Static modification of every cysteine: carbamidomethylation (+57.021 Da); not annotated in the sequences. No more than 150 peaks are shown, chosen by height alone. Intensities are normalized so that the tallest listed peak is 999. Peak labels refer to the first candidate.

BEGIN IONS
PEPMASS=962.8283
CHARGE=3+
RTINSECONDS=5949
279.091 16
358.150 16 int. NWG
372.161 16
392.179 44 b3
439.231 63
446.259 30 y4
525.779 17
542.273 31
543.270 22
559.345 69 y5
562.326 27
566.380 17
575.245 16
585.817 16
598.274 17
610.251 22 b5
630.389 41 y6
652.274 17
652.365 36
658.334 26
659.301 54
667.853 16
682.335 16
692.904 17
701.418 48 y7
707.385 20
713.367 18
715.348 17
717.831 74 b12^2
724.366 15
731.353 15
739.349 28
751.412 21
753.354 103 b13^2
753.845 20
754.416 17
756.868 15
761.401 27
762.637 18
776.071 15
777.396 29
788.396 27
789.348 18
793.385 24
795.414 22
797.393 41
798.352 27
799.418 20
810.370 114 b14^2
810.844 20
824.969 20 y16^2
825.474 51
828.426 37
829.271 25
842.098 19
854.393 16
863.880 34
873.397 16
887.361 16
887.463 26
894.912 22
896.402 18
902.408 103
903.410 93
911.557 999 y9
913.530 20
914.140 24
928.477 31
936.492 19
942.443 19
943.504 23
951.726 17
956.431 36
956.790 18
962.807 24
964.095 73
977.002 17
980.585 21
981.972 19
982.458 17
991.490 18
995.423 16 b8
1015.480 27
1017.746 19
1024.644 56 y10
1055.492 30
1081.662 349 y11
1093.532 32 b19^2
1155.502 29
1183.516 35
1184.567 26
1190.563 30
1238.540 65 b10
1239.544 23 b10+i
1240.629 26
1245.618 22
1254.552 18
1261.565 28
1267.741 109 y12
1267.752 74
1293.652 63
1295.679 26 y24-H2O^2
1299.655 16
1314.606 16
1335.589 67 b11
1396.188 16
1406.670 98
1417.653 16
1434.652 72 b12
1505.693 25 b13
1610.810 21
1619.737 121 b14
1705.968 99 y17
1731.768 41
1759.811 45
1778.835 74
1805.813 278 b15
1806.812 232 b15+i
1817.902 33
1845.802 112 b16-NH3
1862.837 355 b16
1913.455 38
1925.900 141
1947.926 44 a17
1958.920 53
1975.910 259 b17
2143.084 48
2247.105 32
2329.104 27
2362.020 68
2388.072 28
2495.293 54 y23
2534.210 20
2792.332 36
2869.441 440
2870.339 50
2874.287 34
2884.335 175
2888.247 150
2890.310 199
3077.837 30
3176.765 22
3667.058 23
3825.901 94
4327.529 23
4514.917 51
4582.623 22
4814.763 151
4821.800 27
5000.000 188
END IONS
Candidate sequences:
1) DYLMSTHFWGPVANWGLPLAALADLK (prob. 0.90)
2) DYLMSTHFWGPVANWGLPLAAIADLK (prob. 0.10)
These differ only by I and L, which have the same mass.
Molecular formula: C137H200N32O35S; Precursor mass error: +1.9 ppm; Share of listed intensity explained: 45%; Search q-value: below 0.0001; Precursor neutral mass: 2885.463 Da; Order not shown by the fragments: D1-L3, M4-S5, T6-F8, P18-L19, A23-K26

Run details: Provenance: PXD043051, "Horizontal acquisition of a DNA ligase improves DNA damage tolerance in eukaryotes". Origin (species): Adineta vaga. Recorded for this sample: material: whole animal soluble protein extract. The enzyme used for digestion was trypsin. The peptides were measured on timsTOF Pro.